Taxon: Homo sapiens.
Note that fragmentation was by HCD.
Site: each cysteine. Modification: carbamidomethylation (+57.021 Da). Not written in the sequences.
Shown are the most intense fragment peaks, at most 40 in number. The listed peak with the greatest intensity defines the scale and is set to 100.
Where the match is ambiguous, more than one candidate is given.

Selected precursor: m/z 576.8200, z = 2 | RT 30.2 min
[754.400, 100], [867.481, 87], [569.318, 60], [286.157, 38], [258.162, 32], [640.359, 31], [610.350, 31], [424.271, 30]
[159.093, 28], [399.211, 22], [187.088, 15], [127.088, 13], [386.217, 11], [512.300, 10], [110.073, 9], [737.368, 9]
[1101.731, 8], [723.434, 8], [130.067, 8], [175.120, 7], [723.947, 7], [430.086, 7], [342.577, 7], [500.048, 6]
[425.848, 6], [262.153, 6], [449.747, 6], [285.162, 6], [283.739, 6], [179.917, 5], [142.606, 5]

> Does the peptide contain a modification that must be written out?
The answer is no.

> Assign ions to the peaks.
175.120 is y1, 262.153 is y2, 399.211 is y3, 512.300 is y4, 569.318 is y5, 285.162 is y5^2+, 640.359 is y6, 754.400 is y7, 867.481 is y8, 286.157 is b2, 737.368 is y7-17, 258.162 is a2, 110.073 is imm(H), 159.093 is imm(W)

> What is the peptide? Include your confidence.
1) VWLNAGIHSR | 0.99

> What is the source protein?
Carboxypeptidase A4 (CPA4, Q9UI42), residues 174 to 183.

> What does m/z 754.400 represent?
m/z 754.400 is y7: the last 7 residues (NAGIHSR), charge 1+.

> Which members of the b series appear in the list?
b2.